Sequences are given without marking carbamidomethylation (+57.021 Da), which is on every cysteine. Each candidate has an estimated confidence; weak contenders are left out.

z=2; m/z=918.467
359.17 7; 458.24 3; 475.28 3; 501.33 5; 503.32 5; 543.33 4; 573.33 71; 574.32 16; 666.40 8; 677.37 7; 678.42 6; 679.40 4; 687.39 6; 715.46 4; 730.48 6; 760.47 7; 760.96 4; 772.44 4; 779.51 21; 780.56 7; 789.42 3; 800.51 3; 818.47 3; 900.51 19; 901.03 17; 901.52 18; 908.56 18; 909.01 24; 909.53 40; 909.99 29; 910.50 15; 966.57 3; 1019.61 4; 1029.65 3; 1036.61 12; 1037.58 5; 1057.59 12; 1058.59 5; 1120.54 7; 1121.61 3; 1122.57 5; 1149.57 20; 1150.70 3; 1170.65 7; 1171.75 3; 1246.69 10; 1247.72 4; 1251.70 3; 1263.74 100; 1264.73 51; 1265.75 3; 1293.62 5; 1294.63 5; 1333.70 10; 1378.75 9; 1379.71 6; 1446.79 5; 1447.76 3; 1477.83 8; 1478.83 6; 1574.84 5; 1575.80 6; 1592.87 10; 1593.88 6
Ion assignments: 503.32: y4 | 666.40: y5 +Y | 779.51: y6 +L | 908.56: y7 +E | 1036.61: y8 +Q | 1149.57: y9 +L | 1263.74: y10 +N | 1378.75: y11 +D | 1477.83: y12 +V | 1592.87: y13 +D | 359.17: b3 +SRD | 458.24: b4 +V | 573.33: b5 +D | 687.39: b6 +N | 800.51: b7 +L | 1057.59: b9 +QE | 1170.65: b10 +L | 1333.70: b11 +Y | 1446.79: b12 +L | 1019.61: y8-NH3 | 1246.69: y10-NH3 | 1575.80: y13-NH3 | 772.44: a7 | 900.51: a8 | 1029.65: a9 | 909.53: precursor-H2O 2+ | 574.32: b5 isotope | 780.56: y6 isotope | 1037.58: y8 isotope | 1058.59: b9 isotope | 1150.70: y9 isotope | 1171.75: b10 isotope | 1247.72: y10-NH3 isotope | 1264.73: y10 isotope | 1379.71: y11 isotope | 1447.76: b12 isotope | 1478.83: y12 isotope | 1593.88: y13 isotope
Possible sequences: {"SRDVDNLQELYLQSR": 0.99}
Mods: none
Molecular formula: C77H126N24O28
Share of listed intensity explained: 73%
Bond coverage: 11 of 14
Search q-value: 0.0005
Protein: Glutamyl-tRNA(Gln) amidotransferase subunit A (gatA, A0A1E7YM07)
Position in protein: 332-346
Observed mass: 1834.919 Da

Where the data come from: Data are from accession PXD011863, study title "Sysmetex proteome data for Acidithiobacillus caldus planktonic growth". Taxon: Acidithiobacillus caldus. Conditions of this sample: material: planktonic cells. Digested with trypsin. The instrument was LTQ Orbitrap Elite. Fragment m/z values are accurate only to about 0.5.